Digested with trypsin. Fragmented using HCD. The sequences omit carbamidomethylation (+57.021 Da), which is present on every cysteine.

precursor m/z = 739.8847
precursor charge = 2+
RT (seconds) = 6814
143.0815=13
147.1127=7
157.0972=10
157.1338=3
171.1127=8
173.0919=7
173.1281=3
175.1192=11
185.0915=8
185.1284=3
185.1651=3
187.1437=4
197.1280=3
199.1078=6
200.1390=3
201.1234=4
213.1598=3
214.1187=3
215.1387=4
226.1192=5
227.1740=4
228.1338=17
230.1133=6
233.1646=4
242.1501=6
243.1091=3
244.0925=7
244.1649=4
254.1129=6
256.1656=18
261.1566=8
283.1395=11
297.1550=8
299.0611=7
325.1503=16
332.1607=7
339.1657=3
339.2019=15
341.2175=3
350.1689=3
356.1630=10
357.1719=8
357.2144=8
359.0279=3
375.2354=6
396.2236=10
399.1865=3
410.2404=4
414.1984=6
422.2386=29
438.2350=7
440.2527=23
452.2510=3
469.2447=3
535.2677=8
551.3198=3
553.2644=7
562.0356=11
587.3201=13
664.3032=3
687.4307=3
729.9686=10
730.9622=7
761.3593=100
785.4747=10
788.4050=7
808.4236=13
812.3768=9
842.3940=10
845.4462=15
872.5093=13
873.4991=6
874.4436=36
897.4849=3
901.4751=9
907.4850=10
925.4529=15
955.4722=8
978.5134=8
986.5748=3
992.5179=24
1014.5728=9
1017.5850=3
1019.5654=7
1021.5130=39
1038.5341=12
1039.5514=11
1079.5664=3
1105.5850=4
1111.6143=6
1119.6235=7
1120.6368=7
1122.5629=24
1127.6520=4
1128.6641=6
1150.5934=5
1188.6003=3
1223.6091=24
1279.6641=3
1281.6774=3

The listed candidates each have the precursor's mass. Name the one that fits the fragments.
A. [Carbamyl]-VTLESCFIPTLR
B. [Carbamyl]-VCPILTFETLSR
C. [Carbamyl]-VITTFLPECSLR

Option C, [Carbamyl]-VITTFLPECSLR. b and y ions matched to peaks: 4 for A, 4 for B and 12 for C.

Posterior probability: 99%
Ion assignments:
* 175.1192 = y1 +R
* 375.2354 = y3 +SL
* 535.2677 = y4 +C
* 664.3032 = y5 +E
* 761.3593 = y6 +P
* 874.4436 = y7 +L
* 1021.5130 = y8 +F
* 1122.5629 = y9 +T
* 1223.6091 = y10 +T
* 143.0815 = b1 +[Carbamyl]-V
* 256.1656 = b2 +I
* 357.2144 = b3 +T
* 339.2019 = b3-H2O
* 440.2527 = b4-H2O
* 587.3201 = b5-H2O
* 332.1607 = internal TTF-H2O
* 350.1689 = internal TTF